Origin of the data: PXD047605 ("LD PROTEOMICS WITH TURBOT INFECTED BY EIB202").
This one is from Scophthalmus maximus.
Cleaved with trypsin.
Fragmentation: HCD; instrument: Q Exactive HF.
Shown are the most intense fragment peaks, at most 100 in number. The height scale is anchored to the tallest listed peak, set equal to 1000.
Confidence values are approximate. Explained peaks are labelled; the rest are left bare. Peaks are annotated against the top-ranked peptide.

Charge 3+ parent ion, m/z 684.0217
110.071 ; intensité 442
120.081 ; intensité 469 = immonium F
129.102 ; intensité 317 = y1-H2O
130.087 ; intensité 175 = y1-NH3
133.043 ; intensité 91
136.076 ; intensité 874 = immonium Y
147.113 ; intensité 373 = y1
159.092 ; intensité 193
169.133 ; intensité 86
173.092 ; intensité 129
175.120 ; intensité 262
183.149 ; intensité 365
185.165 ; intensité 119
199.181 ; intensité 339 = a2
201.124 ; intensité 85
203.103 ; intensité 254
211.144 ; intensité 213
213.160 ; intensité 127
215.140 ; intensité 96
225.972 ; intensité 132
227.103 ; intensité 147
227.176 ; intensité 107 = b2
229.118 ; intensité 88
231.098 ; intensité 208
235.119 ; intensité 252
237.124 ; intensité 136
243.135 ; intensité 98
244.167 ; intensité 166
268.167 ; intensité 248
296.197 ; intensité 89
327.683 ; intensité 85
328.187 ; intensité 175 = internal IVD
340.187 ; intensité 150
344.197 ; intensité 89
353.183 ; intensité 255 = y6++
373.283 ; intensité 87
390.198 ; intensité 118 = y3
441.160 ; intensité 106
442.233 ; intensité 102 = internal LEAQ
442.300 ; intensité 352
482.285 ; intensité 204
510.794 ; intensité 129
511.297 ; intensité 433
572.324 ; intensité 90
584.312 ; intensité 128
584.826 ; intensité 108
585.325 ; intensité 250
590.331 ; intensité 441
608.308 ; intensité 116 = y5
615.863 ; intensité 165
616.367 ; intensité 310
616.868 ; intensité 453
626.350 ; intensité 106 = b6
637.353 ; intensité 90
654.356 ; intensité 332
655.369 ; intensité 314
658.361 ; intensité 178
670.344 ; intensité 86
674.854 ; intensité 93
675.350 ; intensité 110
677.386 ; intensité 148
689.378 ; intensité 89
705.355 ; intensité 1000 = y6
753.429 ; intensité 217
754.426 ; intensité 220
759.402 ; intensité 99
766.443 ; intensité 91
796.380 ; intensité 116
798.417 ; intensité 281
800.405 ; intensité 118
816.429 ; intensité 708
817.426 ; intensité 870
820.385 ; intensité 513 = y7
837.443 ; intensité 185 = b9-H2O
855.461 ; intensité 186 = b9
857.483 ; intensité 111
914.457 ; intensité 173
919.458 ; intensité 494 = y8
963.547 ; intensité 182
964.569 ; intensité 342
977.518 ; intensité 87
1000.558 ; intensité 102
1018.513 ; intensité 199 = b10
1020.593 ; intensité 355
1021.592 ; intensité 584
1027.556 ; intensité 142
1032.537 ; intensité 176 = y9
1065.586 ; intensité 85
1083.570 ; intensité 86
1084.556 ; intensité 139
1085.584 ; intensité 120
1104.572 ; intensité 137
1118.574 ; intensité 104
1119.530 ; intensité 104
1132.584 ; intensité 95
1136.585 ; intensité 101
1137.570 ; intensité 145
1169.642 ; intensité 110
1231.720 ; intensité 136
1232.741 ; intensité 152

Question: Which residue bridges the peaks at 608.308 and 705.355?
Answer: The residue mass of proline (P) is 97.053, which matches the gap of 97.047.

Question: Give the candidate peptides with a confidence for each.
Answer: LLEAQAATGYIVDPAFNEK [secure, 99%]

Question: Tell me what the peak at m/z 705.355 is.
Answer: You are looking at y6 at m/z 705.355, which corresponds to the last 6 residues (PAFNEK), charge 1+.

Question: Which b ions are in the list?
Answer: b2, b6, b9 and b10.

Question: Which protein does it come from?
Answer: Desmoplakin-like (F2P81_000545, A0A6A4TXT8), residues 1936 to 1954 (other genes whose proteins hold it: 2).

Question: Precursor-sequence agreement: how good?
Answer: The computed m/z is 684.0212; the error is therefore +0.7 ppm.